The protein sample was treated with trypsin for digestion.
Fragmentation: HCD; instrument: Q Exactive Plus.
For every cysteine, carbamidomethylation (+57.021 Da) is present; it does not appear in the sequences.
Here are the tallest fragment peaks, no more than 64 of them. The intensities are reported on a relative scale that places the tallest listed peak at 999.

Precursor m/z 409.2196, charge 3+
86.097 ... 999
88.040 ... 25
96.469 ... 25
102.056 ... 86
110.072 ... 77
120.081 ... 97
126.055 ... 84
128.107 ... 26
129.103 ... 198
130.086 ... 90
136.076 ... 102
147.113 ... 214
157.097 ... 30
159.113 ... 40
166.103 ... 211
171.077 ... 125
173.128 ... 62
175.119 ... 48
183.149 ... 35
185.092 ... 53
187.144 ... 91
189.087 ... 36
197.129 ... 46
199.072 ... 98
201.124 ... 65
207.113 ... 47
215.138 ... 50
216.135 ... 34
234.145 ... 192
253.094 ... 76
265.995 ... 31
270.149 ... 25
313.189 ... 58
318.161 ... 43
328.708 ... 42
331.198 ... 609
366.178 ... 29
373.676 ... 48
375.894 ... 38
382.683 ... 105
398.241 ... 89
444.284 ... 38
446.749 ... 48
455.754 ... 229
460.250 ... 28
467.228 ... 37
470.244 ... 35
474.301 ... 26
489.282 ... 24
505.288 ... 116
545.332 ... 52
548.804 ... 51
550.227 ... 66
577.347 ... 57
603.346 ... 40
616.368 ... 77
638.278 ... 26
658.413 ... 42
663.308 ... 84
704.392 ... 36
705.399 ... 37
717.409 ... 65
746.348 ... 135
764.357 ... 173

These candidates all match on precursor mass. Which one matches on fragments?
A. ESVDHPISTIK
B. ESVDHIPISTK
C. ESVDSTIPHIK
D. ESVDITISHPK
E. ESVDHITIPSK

ESVDHITIPSK, listed as E. Matches among the b and y ions: 6 for A, 7 for B, 5 for C, 5 for D and 11 for E.

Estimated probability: 0.99
Matched peaks: 147.11: y1; 234.15: y2; 331.20: y3; 166.10: y3(2+); 444.28: y4; 545.33: y5; 658.41: y6; 398.24: y7(2+); 455.75: y8(2+); 505.29: y9(2+); 548.80: y10(2+); 129.10: y1-18; 130.09: y1-17; 216.14: y2-18; 313.19: y3-18; 157.10: y3-18(2+); 446.75: y8-18(2+); 199.07: b2-18; 550.23: b5-18; 663.31: b6-18; 764.36: b7-18; 382.68: b7-18(2+); 102.06: a1; 189.09: a2; 185.09: int PS; 187.14: int IT-28; 197.13: int IT-18; 215.14: int IT; 253.09: int DH; 366.18: int DHI; 467.23: int DHIT; 86.10: L/I immonium; 88.04: D immonium; 110.07: H immonium